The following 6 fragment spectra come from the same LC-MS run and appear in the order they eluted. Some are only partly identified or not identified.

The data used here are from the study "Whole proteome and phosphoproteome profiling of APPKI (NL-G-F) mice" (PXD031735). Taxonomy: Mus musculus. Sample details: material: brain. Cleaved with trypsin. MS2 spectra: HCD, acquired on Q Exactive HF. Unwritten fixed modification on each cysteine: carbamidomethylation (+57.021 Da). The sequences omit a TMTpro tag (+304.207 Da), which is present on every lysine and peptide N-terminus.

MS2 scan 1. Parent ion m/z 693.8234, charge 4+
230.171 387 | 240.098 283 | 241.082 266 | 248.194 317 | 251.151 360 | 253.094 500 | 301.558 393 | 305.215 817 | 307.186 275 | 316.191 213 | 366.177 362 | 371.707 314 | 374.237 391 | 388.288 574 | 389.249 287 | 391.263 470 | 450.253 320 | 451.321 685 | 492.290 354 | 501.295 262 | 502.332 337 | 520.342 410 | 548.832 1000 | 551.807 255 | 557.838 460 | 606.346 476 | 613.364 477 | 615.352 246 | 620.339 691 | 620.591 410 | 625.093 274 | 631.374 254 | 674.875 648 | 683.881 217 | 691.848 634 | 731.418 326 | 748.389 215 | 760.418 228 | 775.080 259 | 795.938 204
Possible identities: no confident match

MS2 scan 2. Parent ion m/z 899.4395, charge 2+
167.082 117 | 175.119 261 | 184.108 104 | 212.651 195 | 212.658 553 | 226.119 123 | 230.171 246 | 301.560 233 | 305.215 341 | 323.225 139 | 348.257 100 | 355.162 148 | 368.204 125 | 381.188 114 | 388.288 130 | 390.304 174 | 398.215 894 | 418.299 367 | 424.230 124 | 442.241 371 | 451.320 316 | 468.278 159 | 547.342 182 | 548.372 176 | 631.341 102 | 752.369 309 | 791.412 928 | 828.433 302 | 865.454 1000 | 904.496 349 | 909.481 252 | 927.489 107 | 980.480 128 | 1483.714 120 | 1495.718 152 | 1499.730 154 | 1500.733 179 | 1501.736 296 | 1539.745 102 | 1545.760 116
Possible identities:
#1 LEEDLPQEPTS[Phospho]R (confidence 40%)
#2 LEEDLPQEPT[Phospho]SR (confidence 35%)
The fragments leave the site open.
Fragment assignments, assuming the first:
175.12	y1
305.22	tag ion
355.16	int PQE
390.30	a1
418.30	b1
442.24	y4-98
547.34	b2
791.41	b4
904.50	b5
909.48	y8-98

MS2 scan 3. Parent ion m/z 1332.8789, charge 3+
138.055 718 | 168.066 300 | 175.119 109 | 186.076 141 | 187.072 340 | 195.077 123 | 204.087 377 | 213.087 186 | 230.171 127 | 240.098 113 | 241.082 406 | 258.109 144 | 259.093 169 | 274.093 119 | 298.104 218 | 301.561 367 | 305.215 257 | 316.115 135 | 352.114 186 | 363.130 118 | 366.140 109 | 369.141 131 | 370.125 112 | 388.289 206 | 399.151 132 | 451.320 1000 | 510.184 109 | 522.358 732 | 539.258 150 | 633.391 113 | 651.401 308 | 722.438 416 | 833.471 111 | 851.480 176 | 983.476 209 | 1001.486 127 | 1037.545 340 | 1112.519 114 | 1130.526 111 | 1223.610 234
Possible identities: no confident match

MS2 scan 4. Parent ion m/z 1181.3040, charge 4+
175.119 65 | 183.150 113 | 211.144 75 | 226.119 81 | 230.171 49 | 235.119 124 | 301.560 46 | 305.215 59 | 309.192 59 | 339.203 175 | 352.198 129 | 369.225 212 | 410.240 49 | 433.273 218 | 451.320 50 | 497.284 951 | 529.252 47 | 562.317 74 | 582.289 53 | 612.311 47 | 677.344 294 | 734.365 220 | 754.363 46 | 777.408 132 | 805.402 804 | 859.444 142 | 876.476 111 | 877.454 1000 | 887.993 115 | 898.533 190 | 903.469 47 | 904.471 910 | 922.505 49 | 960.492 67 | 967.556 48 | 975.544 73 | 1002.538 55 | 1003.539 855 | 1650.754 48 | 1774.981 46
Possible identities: unidentified

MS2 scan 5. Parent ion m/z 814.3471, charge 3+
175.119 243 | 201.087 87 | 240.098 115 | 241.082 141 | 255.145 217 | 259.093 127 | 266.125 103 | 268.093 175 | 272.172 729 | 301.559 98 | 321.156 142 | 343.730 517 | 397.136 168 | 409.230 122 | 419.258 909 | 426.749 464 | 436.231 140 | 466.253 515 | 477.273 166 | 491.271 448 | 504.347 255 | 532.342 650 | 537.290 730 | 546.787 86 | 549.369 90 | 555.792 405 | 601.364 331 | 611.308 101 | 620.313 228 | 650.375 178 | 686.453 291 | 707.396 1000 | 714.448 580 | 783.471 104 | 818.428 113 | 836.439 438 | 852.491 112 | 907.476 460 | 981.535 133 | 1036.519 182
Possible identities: none found

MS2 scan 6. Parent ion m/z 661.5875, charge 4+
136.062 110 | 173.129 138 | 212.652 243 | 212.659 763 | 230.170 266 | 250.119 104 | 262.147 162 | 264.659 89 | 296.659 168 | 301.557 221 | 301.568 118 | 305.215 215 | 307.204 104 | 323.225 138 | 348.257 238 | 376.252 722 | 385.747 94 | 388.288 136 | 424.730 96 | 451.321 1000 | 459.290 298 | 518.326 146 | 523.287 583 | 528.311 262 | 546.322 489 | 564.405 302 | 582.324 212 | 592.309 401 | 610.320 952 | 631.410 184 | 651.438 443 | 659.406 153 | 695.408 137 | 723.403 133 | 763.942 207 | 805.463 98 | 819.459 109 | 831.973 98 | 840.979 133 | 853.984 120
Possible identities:
#1 AM[Oxidation]SIPTS[Phospho]PTRVS[Phospho]FHSIK (confidence 40%)
#2 AM[Oxidation]SIPT[Phospho]S[Phospho]PTRVSFHSIK (confidence 20%)
#3 AM[Oxidation]SIPTS[Phospho]PT[Phospho]RVSFHSIK (confidence 15%)
#4 AM[Oxidation]SIPT[Phospho]SPTRVS[Phospho]FHSIK (confidence 5%)
The fragments leave the site open.
Fragment assignments, assuming the first:
305.22	tag ion
348.26	a1
376.25	b1
385.75	y4-18^2+
451.32	y1
459.29	b2-64
523.29	b2
546.32	b3-64
564.41	y2
582.32	a3
592.31	b3-18
610.32	b3
651.44	y3
659.41	b4-64
695.41	a4
723.40	b4